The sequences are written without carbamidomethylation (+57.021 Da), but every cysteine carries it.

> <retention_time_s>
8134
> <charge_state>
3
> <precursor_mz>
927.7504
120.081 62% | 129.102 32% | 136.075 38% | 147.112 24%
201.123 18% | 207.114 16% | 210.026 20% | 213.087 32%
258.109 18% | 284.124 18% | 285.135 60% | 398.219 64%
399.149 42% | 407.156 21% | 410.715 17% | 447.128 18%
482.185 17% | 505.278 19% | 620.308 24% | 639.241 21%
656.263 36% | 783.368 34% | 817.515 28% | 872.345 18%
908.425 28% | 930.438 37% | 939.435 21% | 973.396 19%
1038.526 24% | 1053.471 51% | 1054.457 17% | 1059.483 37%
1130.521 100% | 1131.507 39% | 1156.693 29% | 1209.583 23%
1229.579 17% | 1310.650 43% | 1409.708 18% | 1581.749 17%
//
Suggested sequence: FHIPSDQNNPDADTVAEFYDQVMK
Assignment confidence: firm
Runners-up: none
Modified residues: none
Theoretical neutral mass: 2780.2388 Da
Mass error: -3.4 ppm
Bonds covered: 12 of 23
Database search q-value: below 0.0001
Neutral mass: 2780.229 Da
Order not shown by the fragments: F1-H2, P4-N8, P10-T14, Q21-M23
Peak annotations:
120.081	Imm-F
129.102	y1-H2O+
136.075	Imm-Y
147.112	y1+
201.123	internal TV
213.087	internal PD
284.124	internal PDA
285.135	b2+
398.219	b3+
399.149	internal PDAD
407.156	internal YDQ
505.278	y4+
620.308	y5+
656.263	internal PSDQNN
783.368	y6+
930.438	y7+
939.435	b8+
1053.471	b9+
1059.483	y8+
1130.521	y9+
1229.579	y10+

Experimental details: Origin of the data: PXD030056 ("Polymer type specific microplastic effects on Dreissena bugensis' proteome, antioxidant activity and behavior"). Sample from Dreissena rostriformis bugensis. Experimental condition: material: digestive gland. The protease used was trypsin. For these measurements the instrument was Q Exactive HF-X.